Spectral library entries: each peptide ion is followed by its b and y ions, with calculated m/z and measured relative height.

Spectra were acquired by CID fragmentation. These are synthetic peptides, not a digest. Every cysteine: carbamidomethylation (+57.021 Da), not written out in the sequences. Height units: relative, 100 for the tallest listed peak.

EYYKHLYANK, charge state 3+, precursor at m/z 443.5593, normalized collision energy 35
131.081 [1] = y2 2+
147.113 [7] = y1
166.600 [1] = y3 2+
248.132 [4] = y4 2+
261.156 [2] = y2
293.113 [3] = b2
304.674 [47] = y5 2+
332.193 [29] = y3
361.169 [1] = b5 2+
373.203 [19] = y6 2+
417.711 [5] = b6 2+
456.177 [2] = b3
495.256 [73] = y4
499.243 [2] = b7 2+
518.782 [48] = y8 2+
534.761 [2] = b8 2+
591.783 [100] = b9 2+
600.314 [10] = y9 2+
608.340 [25] = y5
721.330 [3] = b5
745.399 [6] = y6
834.414 [1] = b6
873.494 [1] = y7
997.478 [1] = b7

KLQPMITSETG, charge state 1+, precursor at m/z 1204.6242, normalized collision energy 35
370.245 [3] = b3
393.162 [1] = y4
467.298 [1] = b4
494.209 [4] = y5
598.338 [11] = b5
607.293 [3] = y6
711.422 [54] = b6
738.334 [1] = y7
812.470 [33] = b7
835.387 [100] = y8
899.502 [22] = b8
963.445 [12] = y9
1028.544 [92] = b9
1076.529 [9] = y10
1129.592 [74] = b10

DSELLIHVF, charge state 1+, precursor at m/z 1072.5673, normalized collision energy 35
332.109 [1] = b3
402.214 [12] = y3
445.193 [3] = b4
515.298 [5] = y4
558.277 [9] = b5
628.382 [2] = y5
671.361 [10] = b6
741.466 [2] = y6
808.420 [48] = b7
870.508 [1] = y7
907.488 [100] = b8
957.540 [4] = y8

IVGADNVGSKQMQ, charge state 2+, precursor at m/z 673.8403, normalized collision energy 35
213.160 [7] = b2
270.181 [3] = b3
278.117 [14] = y2
341.218 [16] = b4
389.200 [8] = y7 2+
406.175 [6] = y3
446.221 [4] = y8 2+
456.245 [16] = b5
471.256 [4] = b10 2+
503.735 [18] = y9 2+
534.270 [23] = y4
535.285 [18] = b11 2+
539.253 [9] = y10 2+
567.764 [68] = y11 2+
570.288 [17] = b6
600.806 [100] = b12 2+
617.298 [32] = y12 2+
621.302 [24] = y5
678.324 [14] = y6
726.378 [5] = b8
777.392 [21] = y7
813.410 [4] = b9
891.435 [21] = y8
941.505 [16] = b10
1006.462 [22] = y9
1069.564 [25] = b11
1077.499 [3] = y10
1134.521 [43] = y11
1200.604 [68] = b12
1233.589 [1] = y12

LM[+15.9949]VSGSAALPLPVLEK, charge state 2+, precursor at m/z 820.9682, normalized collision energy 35
261.127 [3] = b2
276.155 [1] = y2
360.195 [4] = b3
389.239 [5] = y3
447.227 [3] = b4
454.794 [1] = y8 2+
488.308 [1] = y4
490.313 [1] = y9 2+
504.249 [2] = b5
569.348 [1] = y11 2+
585.361 [21] = y5
591.281 [3] = b6
597.858 [1] = y12 2+
641.374 [1] = y13 2+
662.318 [8] = b7
690.909 [1] = y14 2+
698.445 [3] = y6
733.355 [13] = b8
764.426 [3] = y15 2+
795.497 [100] = y7
846.439 [25] = b9
908.582 [37] = y8
943.492 [1] = b10
979.619 [35] = y9
1050.656 [16] = y10
1056.576 [9] = b11
1137.688 [7] = y11
1153.629 [1] = b12
1194.709 [12] = y12
1252.697 [5] = b13
1281.741 [12] = y13
1365.781 [2] = b14
1380.810 [12] = y14
1494.824 [2] = b15
1527.845 [1] = y15